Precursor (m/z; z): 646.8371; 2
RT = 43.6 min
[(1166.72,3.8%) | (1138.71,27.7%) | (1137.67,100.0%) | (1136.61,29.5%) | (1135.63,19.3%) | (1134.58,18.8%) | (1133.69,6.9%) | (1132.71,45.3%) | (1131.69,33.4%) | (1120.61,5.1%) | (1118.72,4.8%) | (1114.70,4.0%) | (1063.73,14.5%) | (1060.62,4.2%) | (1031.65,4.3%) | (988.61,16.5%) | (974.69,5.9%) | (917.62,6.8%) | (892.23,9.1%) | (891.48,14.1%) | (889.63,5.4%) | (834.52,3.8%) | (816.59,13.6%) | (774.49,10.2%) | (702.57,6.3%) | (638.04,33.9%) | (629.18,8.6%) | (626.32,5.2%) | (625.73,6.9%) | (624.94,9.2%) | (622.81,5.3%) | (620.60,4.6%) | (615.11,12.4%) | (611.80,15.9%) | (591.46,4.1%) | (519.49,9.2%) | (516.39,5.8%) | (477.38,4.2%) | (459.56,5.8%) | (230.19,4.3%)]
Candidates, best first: {"(tmtpro)-PGGWNTGGSR": 0.99}
Elemental formula: C49[13C]7H86N16[15N]2O17 | Bond coverage: 9 of 9 | Observed mass: 1291.660 Da | Order taken from the database: none
Peak identities:
[(1166.72,3.8%) [unknown] | (1138.71,27.7%) [unknown] | (1137.67,100.0%) [unknown] | (1136.61,29.5%) [unknown] | (1135.63,19.3%) [unknown] | (1134.58,18.8%) [unknown] | (1133.69,6.9%) [unknown] | (1132.71,45.3%) [unknown] | (1131.69,33.4%) [unknown] | (1120.61,5.1%) [unknown] | (1118.72,4.8%) [b9+] | (1114.70,4.0%) [unknown] | (1063.73,14.5%) [unknown] | (1060.62,4.2%) [unknown] | (1031.65,4.3%) [b8+] | (988.61,16.5%) [unknown] | (974.69,5.9%) [b7+] | (917.62,6.8%) [b6+] | (892.23,9.1%) [unknown] | (891.48,14.1%) [y9+] | (889.63,5.4%) [a6+] | (834.52,3.8%) [y8+] | (816.59,13.6%) [b5+] | (774.49,10.2%) [unknown] | (702.57,6.3%) [b4+] | (638.04,33.9%) [p-H2O++] | (629.18,8.6%) [unknown] | (626.32,5.2%) [unknown] | (625.73,6.9%) [unknown] | (624.94,9.2%) [unknown] | (622.81,5.3%) [unknown] | (620.60,4.6%) [unknown] | (615.11,12.4%) [unknown] | (611.80,15.9%) [unknown] | (591.46,4.1%) [y6+] | (519.49,9.2%) [unknown] | (516.39,5.8%) [b3+] | (477.38,4.2%) [y5+] | (459.56,5.8%) [unknown] | (230.19,4.3%) [unknown]]

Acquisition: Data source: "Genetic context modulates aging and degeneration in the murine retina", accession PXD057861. The biological source of the sample is Mus musculus. The sample: material: retina; mixed conditions: nine mouse strains at 4, 12 and 18 months, both sexes, plus pooled carrier channel. Digestion: trypsin. Instrument = Orbitrap Eclipse; fragmentation = CID. Fragment m/z values are accurate only to about 0.5.